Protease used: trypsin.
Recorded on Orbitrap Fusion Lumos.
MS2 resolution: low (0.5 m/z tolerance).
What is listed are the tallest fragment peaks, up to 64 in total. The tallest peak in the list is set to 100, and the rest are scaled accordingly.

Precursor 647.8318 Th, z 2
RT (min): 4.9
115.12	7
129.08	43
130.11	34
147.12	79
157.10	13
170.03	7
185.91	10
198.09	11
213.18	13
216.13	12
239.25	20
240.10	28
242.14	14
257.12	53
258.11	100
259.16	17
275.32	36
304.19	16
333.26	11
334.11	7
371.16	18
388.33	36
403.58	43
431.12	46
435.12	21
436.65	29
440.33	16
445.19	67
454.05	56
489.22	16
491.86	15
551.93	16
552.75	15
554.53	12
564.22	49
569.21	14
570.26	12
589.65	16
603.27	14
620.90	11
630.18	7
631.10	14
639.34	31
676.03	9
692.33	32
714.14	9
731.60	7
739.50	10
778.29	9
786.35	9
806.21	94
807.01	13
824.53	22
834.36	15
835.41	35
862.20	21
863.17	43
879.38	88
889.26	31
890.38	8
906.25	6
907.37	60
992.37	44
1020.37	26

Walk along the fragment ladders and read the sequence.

The precursor m/z of 647.8318 at charge 2+ translates to a neutral mass of 1293.649 Da.

The y series goes from the C-terminus, and its starting value is water plus a proton (19.018):
y1 147.12: +128.10 = K/Q
y2 275.32: +128.20 = K/Q
y3 388.33: +113.01 = L/I
y4 489.22: +100.89 = T
y5 603.27: +114.05 = N
y6 731.60: +128.33 = K/Q
Mass difference, last y ion to MH+: 563.06 = residues not identified by this step

b ions: N-terminus first, starting mass one proton (1.007):
b2 304.19: +303.18 = a gap that could be F + R, or M(+15.99) + R
b3 435.12: +130.93 = M
b4 564.22: +129.10 = E
b5 692.33: +128.11 = K/Q
b6 806.21: +113.88 = N
b7 907.37: +101.16 = T
b8 1020.37: +113.00 = L/I
Last b ion to MH+ minus water: 256.28 = tentatively K/Q + K/Q

Result: [gap 303.18]ME(K/Q)NTL(K/Q)(K/Q), incomplete where a mass is shown. L stands for leucine or isoleucine, which have the same mass.

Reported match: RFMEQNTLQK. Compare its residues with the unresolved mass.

RF weighs 303.170, for the gap of 303.18.
Calculated mass 1293.650 Da; observed 1293.649 Da.

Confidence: 0.99
Fragment annotation: 806.21 = b6, 147.12 = y1, 907.37 = b7, 257.12 = y2-H2O, 564.22 = b4, 431.12 = y7 2+, 129.08 = a1 or y1-H2O, 275.32 = y2, 388.33 = y3, 692.33 = b5, 1020.37 = b8, 435.12 = b3, 371.16 = y3-NH3, 304.19 = b2, 489.22 = y4, 603.27 = y5, 731.60 = y6